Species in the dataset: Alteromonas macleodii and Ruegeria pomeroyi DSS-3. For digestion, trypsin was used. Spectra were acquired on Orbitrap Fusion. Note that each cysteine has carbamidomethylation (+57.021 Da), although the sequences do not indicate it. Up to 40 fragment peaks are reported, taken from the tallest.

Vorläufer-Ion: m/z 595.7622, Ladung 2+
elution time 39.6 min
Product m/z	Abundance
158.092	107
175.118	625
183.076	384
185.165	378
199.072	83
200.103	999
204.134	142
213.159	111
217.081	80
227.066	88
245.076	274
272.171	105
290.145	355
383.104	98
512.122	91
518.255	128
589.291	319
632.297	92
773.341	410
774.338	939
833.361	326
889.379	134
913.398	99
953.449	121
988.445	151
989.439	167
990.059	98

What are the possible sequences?
EDLDEANAEGK, 99%

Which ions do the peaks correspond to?
m/z 204.13: y2+
m/z 217.08: a2+
m/z 227.07: b2-H2O+
m/z 245.08: b2+
m/z 518.26: y5+
m/z 589.29: y6+
m/z 833.36: y8+

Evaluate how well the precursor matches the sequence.
The theoretical m/z is 595.7622, which gives an error of 0.0 ppm.

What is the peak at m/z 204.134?
The m/z 204.134 peak is y2+, meaning the last 2 residues (GK), charge 1+.